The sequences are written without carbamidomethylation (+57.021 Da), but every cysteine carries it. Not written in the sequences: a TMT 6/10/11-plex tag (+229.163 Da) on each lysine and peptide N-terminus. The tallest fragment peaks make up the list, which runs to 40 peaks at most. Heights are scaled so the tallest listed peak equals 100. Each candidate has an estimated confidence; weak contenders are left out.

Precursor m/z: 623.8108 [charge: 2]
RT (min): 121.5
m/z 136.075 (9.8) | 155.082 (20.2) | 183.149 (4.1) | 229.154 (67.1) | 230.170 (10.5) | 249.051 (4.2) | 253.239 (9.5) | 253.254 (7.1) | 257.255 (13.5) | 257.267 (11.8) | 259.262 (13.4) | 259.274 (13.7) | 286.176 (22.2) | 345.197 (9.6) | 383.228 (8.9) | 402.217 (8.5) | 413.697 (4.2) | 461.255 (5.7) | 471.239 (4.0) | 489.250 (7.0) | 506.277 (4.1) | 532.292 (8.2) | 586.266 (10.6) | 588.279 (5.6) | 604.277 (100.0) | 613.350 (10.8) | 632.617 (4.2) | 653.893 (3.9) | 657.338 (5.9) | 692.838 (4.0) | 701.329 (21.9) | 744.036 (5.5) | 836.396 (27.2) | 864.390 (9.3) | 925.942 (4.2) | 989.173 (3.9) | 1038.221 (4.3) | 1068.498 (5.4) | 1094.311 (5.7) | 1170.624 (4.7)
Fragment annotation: 136.075: imm(Y), 155.082: internal-PG, 229.154: y2, 230.170: tag ion, 286.176: y3, 345.197: b1, 383.228: y4, 402.217: b2, 461.255: a3, 471.239: b3-H2O, 489.250: b3, 586.266: b4-H2O, 604.277: b4, 701.329: b5, 836.396: a6, 864.390: b6
Proposed sequence: DGSDPYPGPI, probability 0.99
PTMs: only the fixed ones; Elemental formula: C53[13C]4H84N11[15N]O19; Error: -0.8 ppm; Share of listed intensity explained: 68%; Backbone bonds with an ion: 8 of 9; Protein match: CD109 antigen (MGAL_10B063223, A0A8B6BTN2); Protein's organism: Mytilus galloprovincialis; Measured neutral mass: 1245.607 Da; Cleavage: one end was not made by the enzyme

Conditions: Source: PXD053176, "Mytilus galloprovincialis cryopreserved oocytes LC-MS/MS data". Derived from Mytilus galloprovincialis. The study tests how two cryoprotectants, dimethyl sulfoxide and ethylene glycol, affect Mediterranean mussel oocytes, either alone with flash freezing or followed by monitored slow freezing, against seawater controls. Oocytes from four females were split into five treatments. The 20 samples were TMT-labelled and pooled, so each run holds a mix of conditions. Recorded for this sample: material: oocytes; multiplexed conditions: seawater control, DMSO 1.5 M, ethylene glycol 1.5 M, each cryoprotectant with flash freezing or monitored slow freezing; fraction: 1. The digesting enzyme was trypsin. The instrument was LTQ Orbitrap Elite.